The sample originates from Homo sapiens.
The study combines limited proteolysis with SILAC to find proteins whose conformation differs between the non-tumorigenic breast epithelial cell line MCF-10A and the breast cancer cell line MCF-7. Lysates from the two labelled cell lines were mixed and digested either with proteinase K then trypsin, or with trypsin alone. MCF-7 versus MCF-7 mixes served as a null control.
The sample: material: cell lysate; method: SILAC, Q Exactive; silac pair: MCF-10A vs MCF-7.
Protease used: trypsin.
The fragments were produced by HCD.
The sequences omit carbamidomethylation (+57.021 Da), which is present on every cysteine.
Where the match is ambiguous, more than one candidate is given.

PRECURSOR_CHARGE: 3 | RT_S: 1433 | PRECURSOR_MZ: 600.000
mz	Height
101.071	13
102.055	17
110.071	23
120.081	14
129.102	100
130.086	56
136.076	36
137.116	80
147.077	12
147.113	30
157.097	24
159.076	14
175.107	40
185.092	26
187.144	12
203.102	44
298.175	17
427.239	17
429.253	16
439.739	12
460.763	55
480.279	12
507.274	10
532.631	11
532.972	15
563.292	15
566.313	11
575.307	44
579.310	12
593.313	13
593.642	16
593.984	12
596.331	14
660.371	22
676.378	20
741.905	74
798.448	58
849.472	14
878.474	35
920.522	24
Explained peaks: immonium Q at 101.071; y1-H2O at 129.102; y1-NH3 at 130.086; immonium Y at 136.076; y1 at 147.113; a2 at 175.107; b2-H2O at 185.092; b2 at 203.102; b3-H2O at 298.175; b7++ at 439.739; y8++ at 460.763; y4 at 480.279; y13+++ at 532.631; YKRD internal at 563.292; y14+++ at 566.313; y10++ at 596.331; y11++ at 660.371; y12++ at 741.905; y13++ at 798.448; b7 at 878.474; y8 at 920.522
Suggested sequence: TTIYKRDPSKQYGLK (confidence 0.99)
Modified residues: none | Chemical formula: C81H132N22O24 | Share of listed intensity explained: 65% | Protein: Proliferation-associated protein 2G4 (PA2G4, Q9UQ80) | Residues: 244-258 | Protein's organism: Homo sapiens | Residues whose order the peaks leave open: R6-D7, P8-Q11, Y12-L14